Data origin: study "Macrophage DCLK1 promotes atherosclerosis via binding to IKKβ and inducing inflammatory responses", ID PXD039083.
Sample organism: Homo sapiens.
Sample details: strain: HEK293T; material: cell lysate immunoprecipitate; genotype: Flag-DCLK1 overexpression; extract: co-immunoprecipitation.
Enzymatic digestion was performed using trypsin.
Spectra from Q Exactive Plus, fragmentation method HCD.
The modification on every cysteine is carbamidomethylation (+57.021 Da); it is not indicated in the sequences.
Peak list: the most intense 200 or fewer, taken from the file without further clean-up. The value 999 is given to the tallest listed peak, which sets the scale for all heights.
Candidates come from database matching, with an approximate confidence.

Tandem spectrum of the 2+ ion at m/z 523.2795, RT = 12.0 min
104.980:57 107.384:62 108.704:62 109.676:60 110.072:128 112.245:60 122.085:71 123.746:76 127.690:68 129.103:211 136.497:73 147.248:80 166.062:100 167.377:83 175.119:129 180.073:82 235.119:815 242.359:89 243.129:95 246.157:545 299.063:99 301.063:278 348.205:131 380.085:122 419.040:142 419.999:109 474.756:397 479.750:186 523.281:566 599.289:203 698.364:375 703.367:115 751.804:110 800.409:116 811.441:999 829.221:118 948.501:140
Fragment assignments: 110.072 (Imm-H) | 175.119 (y1+) | 235.119 (b2+) | 246.157 (y2+) | 348.205 (b3+) | 474.756 (y8++) | 523.281 (p++) | 599.289 (y5+) | 698.364 (y6+) | 800.409 (b7+) | 811.441 (y7+) | 948.501 (y8+)
ID: PHLVTHDAR (99%)
Modified residues: none | Formula: C45H72N16O13 | Precursor mass error: -1.9 ppm | Backbone bonds with an ion: 6 of 8 | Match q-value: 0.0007 | Measured neutral mass: 1044.544 Da | Termini: one end was not made by the enzyme | Residues the ladder does not order: T5-D7